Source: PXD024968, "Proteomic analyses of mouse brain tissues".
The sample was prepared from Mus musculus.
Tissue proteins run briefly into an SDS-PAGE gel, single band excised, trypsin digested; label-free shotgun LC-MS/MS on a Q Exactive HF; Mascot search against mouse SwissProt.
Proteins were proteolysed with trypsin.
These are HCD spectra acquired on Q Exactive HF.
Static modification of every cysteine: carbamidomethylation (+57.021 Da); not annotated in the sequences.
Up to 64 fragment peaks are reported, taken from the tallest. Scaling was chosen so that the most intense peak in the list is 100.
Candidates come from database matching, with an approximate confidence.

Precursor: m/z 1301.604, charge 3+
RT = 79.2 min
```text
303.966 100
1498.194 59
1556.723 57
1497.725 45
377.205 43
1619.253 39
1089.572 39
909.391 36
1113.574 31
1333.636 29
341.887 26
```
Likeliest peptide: FTCSAVNEAGTVSTSCYLAVQ[Deamidated]VSEEFDKETTLTEK - toss-up, 45%
Fragment matches:
```text
303.966 100 ?
1498.194 59 ?
1556.723 57 y13
1497.725 45 y27++
377.205 43 y3
1619.253 39 y29++
1089.572 39 ?
909.391 36 b8
1113.574 31 ?
1333.636 29 y23++
341.887 26 ?
```